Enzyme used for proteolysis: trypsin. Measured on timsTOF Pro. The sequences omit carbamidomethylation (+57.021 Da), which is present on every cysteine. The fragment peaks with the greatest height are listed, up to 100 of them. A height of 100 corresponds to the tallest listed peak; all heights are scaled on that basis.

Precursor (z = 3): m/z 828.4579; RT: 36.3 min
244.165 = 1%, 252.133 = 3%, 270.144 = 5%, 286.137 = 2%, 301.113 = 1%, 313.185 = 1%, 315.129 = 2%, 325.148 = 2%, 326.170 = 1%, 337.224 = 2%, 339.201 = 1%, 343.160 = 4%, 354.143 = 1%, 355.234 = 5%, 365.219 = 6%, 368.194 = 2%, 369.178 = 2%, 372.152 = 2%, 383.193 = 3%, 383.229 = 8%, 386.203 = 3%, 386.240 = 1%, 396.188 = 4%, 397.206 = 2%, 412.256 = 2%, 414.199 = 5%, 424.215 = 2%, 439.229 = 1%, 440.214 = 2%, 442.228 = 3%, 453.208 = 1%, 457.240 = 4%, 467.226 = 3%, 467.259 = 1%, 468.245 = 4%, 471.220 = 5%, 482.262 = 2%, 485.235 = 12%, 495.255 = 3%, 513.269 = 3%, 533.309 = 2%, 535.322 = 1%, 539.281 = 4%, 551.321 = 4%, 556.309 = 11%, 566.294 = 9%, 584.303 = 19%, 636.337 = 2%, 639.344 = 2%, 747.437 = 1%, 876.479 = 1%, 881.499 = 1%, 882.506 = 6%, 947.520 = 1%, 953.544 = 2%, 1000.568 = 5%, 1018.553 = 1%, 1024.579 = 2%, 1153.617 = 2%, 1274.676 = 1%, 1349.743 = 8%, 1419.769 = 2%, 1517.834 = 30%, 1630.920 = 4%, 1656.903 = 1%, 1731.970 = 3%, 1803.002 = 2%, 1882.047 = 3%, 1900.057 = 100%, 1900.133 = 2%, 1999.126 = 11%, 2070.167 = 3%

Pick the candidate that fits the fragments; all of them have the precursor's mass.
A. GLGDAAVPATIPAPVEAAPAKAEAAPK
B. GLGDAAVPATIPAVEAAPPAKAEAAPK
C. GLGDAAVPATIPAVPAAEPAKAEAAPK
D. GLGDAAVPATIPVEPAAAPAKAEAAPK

Option A. b and y ions matched in the spectrum: 18 for A, 15 for B, 16 for C and 16 for D.

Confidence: 99%
Explained peaks: y20 = 1900.057, y16 = 1517.834, b7 = 584.303, b6 = 485.235, y21 = 1999.126, a7 = 556.309, b7-H2O = 566.294, y14 = 1349.743, int PATI = 383.229, y9 = 882.506, int PAPV = 365.219, int PAT = 270.144, b5 = 414.199, int PVEAA = 468.245, b5-H2O = 396.188, b4 = 343.160, y17 = 1630.920, a6 = 457.240, int PATIPA = 551.321, y18 = 1731.970, b6-H2O = 467.226, y20-H2O = 1882.047, y22 = 2070.167, int PAT-H2O = 252.133, a5 = 386.203, y19 = 1803.002, int EAAP = 369.178, int APVE = 397.206, y10 = 953.544, y11 = 1024.579, int GDAA = 315.129, y12 = 1153.617, b4-H2O = 325.148, y2 = 244.165, int AAVP = 339.201, int PVE = 326.170, y4 = 386.240